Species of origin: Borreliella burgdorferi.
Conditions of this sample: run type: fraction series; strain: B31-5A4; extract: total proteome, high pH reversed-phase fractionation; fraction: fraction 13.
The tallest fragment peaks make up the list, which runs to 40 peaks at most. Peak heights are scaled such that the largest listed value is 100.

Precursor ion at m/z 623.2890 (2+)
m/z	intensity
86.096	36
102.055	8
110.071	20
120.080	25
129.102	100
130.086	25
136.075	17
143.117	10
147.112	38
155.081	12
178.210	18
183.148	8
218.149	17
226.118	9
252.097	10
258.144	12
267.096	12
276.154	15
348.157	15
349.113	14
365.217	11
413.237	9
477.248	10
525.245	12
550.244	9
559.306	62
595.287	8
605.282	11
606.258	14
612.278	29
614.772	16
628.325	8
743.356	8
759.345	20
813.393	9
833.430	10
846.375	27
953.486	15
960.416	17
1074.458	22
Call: (ac)-KNNSFSC(cam)FAK selected as M+1
Probability: 0.90
Chemical formula: C54H81N15O17S
Peak assignments:
ion	m/z
immonium F	120.080
y1-H2O	129.102
y1-NH3	130.086
a1	143.117
y1	147.112
y2	218.149
y3	365.217
y4	525.245
y5	612.278
y6	759.345
y7	846.375
y8	960.416
y9	1074.458